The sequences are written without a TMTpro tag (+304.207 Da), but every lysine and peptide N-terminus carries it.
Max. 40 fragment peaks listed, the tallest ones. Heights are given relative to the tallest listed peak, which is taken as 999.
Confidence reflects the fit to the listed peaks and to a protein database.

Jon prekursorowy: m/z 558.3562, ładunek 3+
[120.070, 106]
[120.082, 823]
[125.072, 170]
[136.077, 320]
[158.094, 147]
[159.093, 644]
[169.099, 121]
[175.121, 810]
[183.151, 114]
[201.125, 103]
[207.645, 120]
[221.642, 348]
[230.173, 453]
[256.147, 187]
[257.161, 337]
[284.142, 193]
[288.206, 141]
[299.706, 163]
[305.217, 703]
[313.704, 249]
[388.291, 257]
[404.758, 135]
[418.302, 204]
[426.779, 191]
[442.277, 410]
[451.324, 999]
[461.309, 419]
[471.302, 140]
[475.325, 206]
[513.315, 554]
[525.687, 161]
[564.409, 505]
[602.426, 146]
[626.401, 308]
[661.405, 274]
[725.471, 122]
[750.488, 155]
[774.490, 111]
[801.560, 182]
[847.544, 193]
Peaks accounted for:
y1+ +K	451.324
y2+ +L	564.409
y3+ +W	750.488
y4+ +P	847.544
b1+ +H	442.277
b1++	221.642
b2+ +A	513.315
b2++	257.161
b3+ +L	626.401
b3++	313.704
b4+ +V	725.471
b5-H2O++	404.758
internal-VT	201.125
internal-PW-CO	256.147
internal-PW	284.142
immonium W	159.093
tag ion	305.217
Ranking:
1) HALVTPWLK - 99%
Intensity explained: 52% | From protein: E3 ubiquitin-protein ligase listerin (Ltn1, Q6A009) | Protein positions: 729-737 | Precursor neutral mass: 1672.047 Da

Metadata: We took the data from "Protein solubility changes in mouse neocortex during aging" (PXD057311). This one is from Mus musculus. Conditions of this sample: run type: fraction series; material: neocortex; fraction: basic pH fraction 42. The protease used was trypsin. Precursors were fragmented using HCD; instrument: Orbitrap Exploris 480.